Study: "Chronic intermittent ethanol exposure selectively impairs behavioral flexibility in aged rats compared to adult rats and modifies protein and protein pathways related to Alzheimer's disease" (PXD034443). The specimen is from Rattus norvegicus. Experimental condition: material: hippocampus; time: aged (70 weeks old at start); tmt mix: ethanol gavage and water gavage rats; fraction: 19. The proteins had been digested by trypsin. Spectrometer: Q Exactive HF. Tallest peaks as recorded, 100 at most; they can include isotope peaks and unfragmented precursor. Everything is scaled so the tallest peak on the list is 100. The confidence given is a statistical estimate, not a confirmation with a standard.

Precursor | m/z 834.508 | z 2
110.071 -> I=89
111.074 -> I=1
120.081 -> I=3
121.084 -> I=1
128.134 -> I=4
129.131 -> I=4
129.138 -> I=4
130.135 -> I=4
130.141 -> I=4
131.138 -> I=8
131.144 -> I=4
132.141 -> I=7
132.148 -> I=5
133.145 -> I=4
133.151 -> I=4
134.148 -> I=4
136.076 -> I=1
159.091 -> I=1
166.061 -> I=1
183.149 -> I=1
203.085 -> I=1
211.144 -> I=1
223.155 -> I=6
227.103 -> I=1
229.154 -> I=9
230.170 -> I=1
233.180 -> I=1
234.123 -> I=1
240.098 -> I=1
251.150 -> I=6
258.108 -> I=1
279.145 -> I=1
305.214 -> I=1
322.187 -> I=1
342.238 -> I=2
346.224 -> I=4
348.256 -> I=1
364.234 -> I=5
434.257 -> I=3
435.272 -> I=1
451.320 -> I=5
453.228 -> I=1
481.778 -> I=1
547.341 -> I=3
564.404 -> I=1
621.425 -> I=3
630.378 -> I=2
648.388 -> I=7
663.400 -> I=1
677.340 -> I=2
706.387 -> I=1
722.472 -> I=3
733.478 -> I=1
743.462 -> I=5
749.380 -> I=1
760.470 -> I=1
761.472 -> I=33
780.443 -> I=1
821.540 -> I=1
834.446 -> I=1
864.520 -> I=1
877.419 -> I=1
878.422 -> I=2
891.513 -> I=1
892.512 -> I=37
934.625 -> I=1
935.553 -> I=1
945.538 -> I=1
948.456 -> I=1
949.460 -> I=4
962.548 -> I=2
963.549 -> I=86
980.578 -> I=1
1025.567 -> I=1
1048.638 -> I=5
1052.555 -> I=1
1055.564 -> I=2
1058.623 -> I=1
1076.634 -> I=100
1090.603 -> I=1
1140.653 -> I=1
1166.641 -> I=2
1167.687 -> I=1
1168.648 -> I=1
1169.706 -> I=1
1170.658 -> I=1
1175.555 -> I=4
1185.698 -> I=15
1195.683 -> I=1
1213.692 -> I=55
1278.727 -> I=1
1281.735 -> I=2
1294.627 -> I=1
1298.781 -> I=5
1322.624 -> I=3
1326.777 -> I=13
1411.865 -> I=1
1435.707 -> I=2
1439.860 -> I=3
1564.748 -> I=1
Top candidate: [+304.2071]-ELTLMALHIIPL, probability 0.99
Modified residues: a TMTpro tag on the N-terminus; Molecular formula: C72[13C]7H135N15[15N]2O19S; Intensity explained: 89%; Measured neutral mass: 1667.001 Da; Specificity: one end was not made by the enzyme; Residues whose order the peaks leave open: P11-L12
Assignments: y2 (229.15) | y3 (342.24) | b1 (434.26) | b2 (547.34) | b3 (648.39) | b4 (761.47) | b5 (892.51) | b6 (963.55) | b7 (1076.63) | b8 (1213.69) | b9 (1326.78) | b10 (1439.86) | y2-H2O (211.14) | b3-H2O (630.38) | b4-H2O (743.46) | b6-H2O (945.54) | b7-H2O (1058.62) | b8-H2O (1195.68) | a4 (733.48) | a5 (864.52) | a6 (935.55) | a7 (1048.64) | a8 (1185.70) | a9 (1298.78) | a10 (1411.87) | int MA (203.09) | int LH-CO (223.16) | int LH (251.15) | int ALH (322.19) | int LHI (364.23) | int ALHI (435.27) | int MALH (453.23) | Imm-H (110.07) | whole tag (305.21) | tag reporter (128.13) | tag reporter (129.13) | tag reporter (129.14) | tag reporter (130.14) | tag reporter (130.14) | tag reporter (131.14) | tag reporter (131.14) | tag reporter (132.14) | tag reporter (132.15) | tag reporter (133.15) | tag reporter (133.15) | tag reporter (134.15) | Imm-H 13C (111.07)